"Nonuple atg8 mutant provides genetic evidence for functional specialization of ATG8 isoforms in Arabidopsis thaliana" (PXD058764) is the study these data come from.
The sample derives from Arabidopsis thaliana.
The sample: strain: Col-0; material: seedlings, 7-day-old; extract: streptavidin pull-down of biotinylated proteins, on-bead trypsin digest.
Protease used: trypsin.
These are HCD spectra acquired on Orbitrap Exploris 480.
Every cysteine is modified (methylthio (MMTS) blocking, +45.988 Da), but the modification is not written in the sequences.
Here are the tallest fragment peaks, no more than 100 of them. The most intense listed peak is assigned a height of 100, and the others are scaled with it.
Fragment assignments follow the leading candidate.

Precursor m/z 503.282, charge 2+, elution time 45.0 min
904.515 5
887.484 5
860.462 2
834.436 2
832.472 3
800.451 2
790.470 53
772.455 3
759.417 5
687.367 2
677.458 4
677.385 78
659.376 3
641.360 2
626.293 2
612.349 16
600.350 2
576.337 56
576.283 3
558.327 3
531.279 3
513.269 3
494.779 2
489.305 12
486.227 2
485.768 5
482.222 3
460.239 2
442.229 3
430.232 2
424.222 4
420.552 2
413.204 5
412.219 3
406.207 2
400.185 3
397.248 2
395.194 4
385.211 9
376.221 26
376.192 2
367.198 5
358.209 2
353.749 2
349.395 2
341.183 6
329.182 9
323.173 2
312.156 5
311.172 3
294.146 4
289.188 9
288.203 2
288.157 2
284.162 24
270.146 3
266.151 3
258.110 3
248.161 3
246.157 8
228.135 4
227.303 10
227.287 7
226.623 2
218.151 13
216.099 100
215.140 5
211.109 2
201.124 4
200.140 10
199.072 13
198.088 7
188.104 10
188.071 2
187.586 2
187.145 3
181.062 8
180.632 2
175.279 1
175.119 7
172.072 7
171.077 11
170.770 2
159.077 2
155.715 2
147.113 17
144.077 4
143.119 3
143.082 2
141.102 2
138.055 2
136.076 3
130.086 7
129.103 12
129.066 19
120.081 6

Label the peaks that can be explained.
147.113 y1, 218.151 y2, 289.188 y3, 376.221 y4, 489.305 y5, 576.337 y6, 677.385 y7, 790.470 y8, 904.515 y9, 216.099 b2, 329.182 b3, 430.232 b4, 129.103 y1-H2O, 130.086 y1-NH3, 200.140 y2-H2O, 201.124 y2-NH3, 358.209 y4-H2O, 558.327 y6-H2O, 659.376 y7-H2O, 772.455 y8-H2O, 887.484 y9-NH3, 198.088 b2-H2O, 199.072 b2-NH3, 311.172 b3-H2O, 312.156 b3-NH3, 412.219 b4-H2O, 413.204 b4-NH3, 188.104 a2, 143.082 AA internal, 159.077 SA internal, 187.145 LT-CO internal, 215.140 LT internal, 228.135 NL internal, 270.146 SLS-H2O internal, 288.157 SLS internal

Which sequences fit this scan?
TNLTSLSAAK - 0.99

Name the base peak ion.
Peak m/z 216.099 -> b2: the first 2 residues (TN), charge 1+.

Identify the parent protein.
Regulator of Vps4 activity in the MVB pathway protein (ISTL1, F4HUX0), residues 252 to 261; number of other genes with the same peptide: 3.

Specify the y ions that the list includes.
y1, y2, y3, y4, y5, y6, y7, y8 and y9.

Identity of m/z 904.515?
The peak at m/z 904.515 belongs to y9, i.e. the last 9 residues (NLTSLSAAK), charge 1+.